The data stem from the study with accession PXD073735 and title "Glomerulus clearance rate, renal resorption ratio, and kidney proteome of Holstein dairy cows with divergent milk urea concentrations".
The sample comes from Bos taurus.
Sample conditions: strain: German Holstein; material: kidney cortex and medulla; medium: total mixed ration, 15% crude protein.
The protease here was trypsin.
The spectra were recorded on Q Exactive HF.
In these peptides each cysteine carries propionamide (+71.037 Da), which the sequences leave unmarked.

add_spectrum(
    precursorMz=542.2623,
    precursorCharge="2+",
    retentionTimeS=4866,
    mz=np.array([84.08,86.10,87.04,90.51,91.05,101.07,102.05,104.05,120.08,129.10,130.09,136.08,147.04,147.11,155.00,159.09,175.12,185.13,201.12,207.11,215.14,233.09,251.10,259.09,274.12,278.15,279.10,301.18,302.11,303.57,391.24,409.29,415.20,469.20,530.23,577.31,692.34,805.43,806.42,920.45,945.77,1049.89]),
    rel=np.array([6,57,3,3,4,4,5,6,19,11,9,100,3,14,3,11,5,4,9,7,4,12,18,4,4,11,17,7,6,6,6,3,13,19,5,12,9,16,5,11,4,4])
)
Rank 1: YDLDWLMK 99%
Elemental formula: C51H74N10O14S | Error: -0.6 ppm | Matched intensity: 70% | Bonds covered: 7 of 7 | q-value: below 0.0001
Fragment matches: imm K-NH3 84.08, imm L/I 86.10, imm M 104.05, y1-H2O 129.10, y1-NH3 130.09, imm Y 136.08, y1 147.11, imm W 159.09, a2 251.10, y2 278.15, b2 279.10, int. DW 302.11, y3 391.24, int. LDW 415.20, int. DLDW 530.23, y4 577.31, y5 692.34, y6 805.43, y7 920.45